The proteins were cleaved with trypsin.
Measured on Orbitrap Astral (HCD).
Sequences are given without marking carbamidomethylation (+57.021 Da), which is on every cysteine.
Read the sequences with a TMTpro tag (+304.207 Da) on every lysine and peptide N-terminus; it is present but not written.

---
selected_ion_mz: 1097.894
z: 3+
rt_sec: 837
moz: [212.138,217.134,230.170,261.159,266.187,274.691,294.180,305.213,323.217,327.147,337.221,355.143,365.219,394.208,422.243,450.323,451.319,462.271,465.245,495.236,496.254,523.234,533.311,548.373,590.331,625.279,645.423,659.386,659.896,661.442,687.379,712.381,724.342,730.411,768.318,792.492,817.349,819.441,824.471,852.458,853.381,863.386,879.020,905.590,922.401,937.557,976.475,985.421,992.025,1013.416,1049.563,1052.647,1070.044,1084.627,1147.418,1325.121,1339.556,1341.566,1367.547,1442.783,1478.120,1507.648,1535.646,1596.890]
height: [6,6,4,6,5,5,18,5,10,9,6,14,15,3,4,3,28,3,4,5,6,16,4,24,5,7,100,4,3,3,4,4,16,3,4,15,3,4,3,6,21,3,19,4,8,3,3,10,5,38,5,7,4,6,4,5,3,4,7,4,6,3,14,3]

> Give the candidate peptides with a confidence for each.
{"CCVECPPCPAPPVAGPSVFLFPPK": 0.99}

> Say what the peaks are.
ion	m/z
y1	451.32
y2	548.37
y2 2+	274.69
y3	645.42
y3 2+	323.22
y4	792.49
y5	905.59
y6	1052.65
y14 2+	879.02
b1	465.25
b2	625.28
b3	724.34
b4	853.38
b5	1013.42
b8	1367.55
b10	1535.65
y9-NH3 2+	659.90
a5	985.42
a8	1339.56
a10	1507.65
internal FL	261.16
internal PPV	294.18
internal CPP	355.14
internal APPV	365.22
internal PPVAG	422.24
internal PAPPV	462.27
internal PPCPA	523.23
internal PAPPVA	533.31
tag ion	305.21

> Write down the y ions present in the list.
y1, y2, y3, y4, y5, y6 and y14.

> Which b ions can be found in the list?
b1, b2, b3, b4, b5, b8 and b10.

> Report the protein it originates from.
Immunoglobulin heavy constant gamma 2 (IGHG2, P01859), residues 102 to 125.